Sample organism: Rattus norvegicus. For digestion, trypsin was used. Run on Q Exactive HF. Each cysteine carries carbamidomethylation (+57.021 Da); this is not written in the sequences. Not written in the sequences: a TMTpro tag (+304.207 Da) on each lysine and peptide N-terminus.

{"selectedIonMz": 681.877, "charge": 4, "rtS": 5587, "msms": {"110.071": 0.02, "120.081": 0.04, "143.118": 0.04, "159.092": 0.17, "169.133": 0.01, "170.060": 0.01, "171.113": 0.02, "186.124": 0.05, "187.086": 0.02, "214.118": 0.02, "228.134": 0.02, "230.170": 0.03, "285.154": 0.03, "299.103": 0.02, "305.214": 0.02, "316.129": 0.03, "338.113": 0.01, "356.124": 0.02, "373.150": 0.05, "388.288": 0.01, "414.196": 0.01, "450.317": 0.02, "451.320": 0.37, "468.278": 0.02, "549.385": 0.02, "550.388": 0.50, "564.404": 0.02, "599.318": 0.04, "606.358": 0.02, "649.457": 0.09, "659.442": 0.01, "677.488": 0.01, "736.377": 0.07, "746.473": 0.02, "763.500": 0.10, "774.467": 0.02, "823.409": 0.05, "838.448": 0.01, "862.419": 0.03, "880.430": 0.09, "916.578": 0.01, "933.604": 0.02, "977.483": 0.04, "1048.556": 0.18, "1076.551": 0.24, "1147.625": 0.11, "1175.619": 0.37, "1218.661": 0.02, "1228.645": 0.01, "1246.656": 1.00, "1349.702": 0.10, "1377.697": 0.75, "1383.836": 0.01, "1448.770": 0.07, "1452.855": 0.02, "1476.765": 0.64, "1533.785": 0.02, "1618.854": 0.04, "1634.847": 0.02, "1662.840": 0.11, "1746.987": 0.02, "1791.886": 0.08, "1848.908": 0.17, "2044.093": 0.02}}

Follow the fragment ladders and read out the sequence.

The neutral mass of the precursor (m/z 681.877, 4+) is 2723.479 Da.

In the y series, reading runs from the C-terminus and begins at water plus a proton (19.018):
y1 451.320: +432.302 = K(+304.21)
y2 550.388: +99.068 = V
y3 649.457: +99.069 = V
y4 763.500: +114.043 = N
y6 933.604: +170.104 = possibly A + V, or G + L/I
The gap from the last y ion to the whole peptide (MH+) is 1790.88, which corresponds to an unresolved gap

Start at 1.007 (a proton) and follow the b series from the N-terminus:
b1 468.278: +467.271 = Y with the terminal +304.21
b2 599.318: +131.040 = M
b3 736.377: +137.059 = H
b4 823.409: +87.032 = S
b5 880.430: +57.021 = G
b6 977.483: +97.053 = P
b7 1076.551: +99.068 = V
b8 1175.619: +99.068 = V
b9 1246.656: +71.037 = A
b10 1377.697: +131.041 = M
b11 1476.765: +99.068 = V
b12 1662.840: +186.075 = W
b13 1791.886: +129.046 = E
b14 1848.908: +57.022 = G

Joining the ladders at b 1848.908 and y 763.500: 113.09 = L/I

The matching sequence is YMHSGPVVAMVWEGLNVVK, which has a calculated mass of 2723.479 Da. The ladders do not distinguish L from I.

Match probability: 0.99
Identified fragments: 110.071 [immonium H] | 143.118 [int VA-CO] | 159.092 [immonium W] | 171.113 [int VA] | 186.124 [int NV-CO] | 214.118 [int NV] | 228.134 [int LN] | 285.154 [int GLN] | 305.214 [tag ion] | 316.129 [int WE] | 373.150 [int WEG] | 414.196 [int EGLN] | 451.320 [y(1)] | 468.278 [b(1)] | 550.388 [y(2)] | 599.318 [b(2)] | 649.457 [y(3)] | 736.377 [b(3)] | 746.473 [y(4)-NH3] | 763.500 [y(4)] | 823.409 [b(4)] | 862.419 [b(5)-H2O] | 880.430 [b(5)] | 916.578 [y(6)-NH3] | 933.604 [y(6)] | 977.483 [b(6)] | 1048.556 [a(7)] | 1076.551 [b(7)] | 1147.625 [a(8)] | 1175.619 [b(8)] | 1218.661 [a(9)] | 1228.645 [b(9)-H2O] | 1246.656 [b(9)] | 1349.702 [a(10)] | 1377.697 [b(10)] | 1448.770 [a(11)] | 1476.765 [b(11)] | 1634.847 [a(12)] | 1662.840 [b(12)] | 1791.886 [b(13)] | 1848.908 [b(14)]